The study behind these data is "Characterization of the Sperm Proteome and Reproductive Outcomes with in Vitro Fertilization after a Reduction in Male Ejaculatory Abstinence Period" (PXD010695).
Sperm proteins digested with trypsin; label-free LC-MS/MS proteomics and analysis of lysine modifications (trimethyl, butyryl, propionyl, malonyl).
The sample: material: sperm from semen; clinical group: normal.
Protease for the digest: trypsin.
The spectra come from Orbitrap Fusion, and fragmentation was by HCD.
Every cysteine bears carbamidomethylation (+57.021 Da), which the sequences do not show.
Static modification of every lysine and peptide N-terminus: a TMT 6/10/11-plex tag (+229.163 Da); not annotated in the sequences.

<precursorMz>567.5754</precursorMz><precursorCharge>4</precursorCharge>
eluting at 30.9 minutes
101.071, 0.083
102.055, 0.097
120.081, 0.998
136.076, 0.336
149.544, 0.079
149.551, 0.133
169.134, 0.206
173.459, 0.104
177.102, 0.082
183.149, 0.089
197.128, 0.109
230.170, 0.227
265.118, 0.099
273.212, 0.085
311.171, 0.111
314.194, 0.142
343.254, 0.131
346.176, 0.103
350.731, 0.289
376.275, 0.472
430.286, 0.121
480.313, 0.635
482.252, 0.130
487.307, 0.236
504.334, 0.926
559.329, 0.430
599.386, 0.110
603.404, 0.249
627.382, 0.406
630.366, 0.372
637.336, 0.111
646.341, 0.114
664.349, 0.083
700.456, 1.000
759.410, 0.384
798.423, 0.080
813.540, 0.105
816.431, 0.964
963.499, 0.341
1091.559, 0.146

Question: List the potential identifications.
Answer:
1. SLEAEGFQVTYLPVQK (firm, 99%)

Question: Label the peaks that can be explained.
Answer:
* 101.071 = imm(Q)
* 102.055 = imm(E)
* 120.081 = imm(F)
* 136.076 = imm(Y)
* 169.134 = PV-28 internal
* 197.128 = PV internal
* 230.170 = intact tag
* 265.118 = TY internal
* 350.731 = y4(2+)
* 376.275 = y1
* 430.286 = b2
* 487.307 = y2-17
* 504.334 = y2
* 559.329 = b3
* 603.404 = y3
* 630.366 = b4
* 700.456 = y4
* 759.410 = b5
* 798.423 = b6-18
* 813.540 = y5
* 816.431 = b6
* 963.499 = b7
* 1091.559 = b8

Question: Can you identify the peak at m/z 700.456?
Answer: mz=700.456; ion=y4; description=the last 4 residues (PVQK), charge 1+